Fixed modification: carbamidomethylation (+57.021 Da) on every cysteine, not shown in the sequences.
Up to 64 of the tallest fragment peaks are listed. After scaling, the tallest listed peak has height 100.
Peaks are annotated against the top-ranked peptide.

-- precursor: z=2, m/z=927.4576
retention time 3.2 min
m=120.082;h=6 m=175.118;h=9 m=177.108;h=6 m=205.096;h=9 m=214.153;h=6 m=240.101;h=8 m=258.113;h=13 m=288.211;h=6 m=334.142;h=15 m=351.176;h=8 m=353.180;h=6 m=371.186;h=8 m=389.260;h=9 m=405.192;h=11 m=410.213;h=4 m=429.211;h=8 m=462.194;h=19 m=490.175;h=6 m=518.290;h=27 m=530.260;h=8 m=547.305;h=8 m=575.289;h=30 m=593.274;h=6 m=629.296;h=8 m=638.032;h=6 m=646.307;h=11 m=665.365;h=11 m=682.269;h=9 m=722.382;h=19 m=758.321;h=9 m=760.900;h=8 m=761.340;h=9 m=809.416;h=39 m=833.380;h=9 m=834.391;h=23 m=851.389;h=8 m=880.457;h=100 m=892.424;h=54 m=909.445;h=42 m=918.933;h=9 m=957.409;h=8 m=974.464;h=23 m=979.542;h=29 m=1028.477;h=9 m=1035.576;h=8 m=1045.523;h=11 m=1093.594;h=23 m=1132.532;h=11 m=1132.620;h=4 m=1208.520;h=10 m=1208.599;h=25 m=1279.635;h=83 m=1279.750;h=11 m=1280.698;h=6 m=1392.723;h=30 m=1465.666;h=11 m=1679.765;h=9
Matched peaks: 880.46 y8 | 1279.64 y12 | 809.42 y7 | 575.29 b5 | 1392.72 y13 | 518.29 y4 | 1208.60 y11 | 974.46 b9 | 462.19 b4 | 722.38 y6 | 334.14 b3 | 1465.67 b14 | 646.31 b6 | 665.37 y5 | 1132.53 b11 | 175.12 y1 | 205.10 b2 | 761.34 b7 | 918.93 prec-17^2 | 1028.48 b10-17 | 1679.77 b16 | 629.30 b6-17 | 760.90 y14^2 | 120.08 immonium F
Proposed peptides: {"GFEQIADNVASGFETIR": 0.99}
Mods: none
Elemental formula: C81H124N22O28
Calculated monoisotopic mass: 1852.8955 Da
Mass error: +2.8 ppm
Cleavages seen: 13 of 16
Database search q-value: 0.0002

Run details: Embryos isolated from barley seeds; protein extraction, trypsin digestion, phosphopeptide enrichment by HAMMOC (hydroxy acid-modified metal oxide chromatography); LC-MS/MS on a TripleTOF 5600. The sample: organism: Hordeum vulgare; material: seed embryo; extract: phosphopeptide enrichment (HAMMOC). For digestion, trypsin was used. MS instrument: TripleTOF 5600.